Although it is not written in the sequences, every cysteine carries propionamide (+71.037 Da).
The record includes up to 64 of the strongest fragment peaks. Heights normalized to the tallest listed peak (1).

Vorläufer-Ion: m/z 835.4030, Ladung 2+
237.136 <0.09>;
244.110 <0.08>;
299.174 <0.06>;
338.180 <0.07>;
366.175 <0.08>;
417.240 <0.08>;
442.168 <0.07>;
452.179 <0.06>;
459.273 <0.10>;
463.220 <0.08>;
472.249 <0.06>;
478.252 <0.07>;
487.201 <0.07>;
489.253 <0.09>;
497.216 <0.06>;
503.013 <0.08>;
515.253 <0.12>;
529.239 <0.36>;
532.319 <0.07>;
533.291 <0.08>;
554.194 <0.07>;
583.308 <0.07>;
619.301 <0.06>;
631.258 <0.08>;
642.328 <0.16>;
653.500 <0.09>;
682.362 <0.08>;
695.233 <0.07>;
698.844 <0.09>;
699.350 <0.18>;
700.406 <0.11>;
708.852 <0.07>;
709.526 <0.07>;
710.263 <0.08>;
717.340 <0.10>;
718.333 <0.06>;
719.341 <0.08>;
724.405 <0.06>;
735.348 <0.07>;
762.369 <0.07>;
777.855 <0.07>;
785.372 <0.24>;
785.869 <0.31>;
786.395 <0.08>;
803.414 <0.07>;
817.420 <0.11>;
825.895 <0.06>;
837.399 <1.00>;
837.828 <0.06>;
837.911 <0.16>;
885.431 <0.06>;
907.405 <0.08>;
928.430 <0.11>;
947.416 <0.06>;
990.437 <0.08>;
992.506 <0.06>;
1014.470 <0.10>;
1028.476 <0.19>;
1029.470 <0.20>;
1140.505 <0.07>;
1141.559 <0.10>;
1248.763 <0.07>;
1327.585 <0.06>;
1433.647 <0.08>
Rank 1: VHEYLGWHADCIR (confidence 0.98)
PTMs: only the fixed ones | Molecular formula: C75H108N22O20S | Error: +5.0 ppm | Matched intensity: 30% | Bond coverage: 7 of 12 | Order not fixed by the main ion series: H8-R13
Annotation: 237.136 -> b2, 338.180 -> a3, 366.175 -> b3, 463.220 -> EYLG internal, 529.239 -> b4, 642.328 -> b5, 699.350 -> b6, 717.340 -> y11²⁺, 785.372 -> y6, 785.869 -> y12²⁺, 885.431 -> b7, 1028.476 -> y8, 1141.559 -> y9, 1433.647 -> y11

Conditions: Sample source (organism): Homo sapiens. Conditions of this sample: material: cerebral cortex; clinical group: chronic traumatic encephalopathy; extract: sarkosyl-insoluble fraction. The protein sample was treated with trypsin for digestion. MS instrument: timsTOF Pro.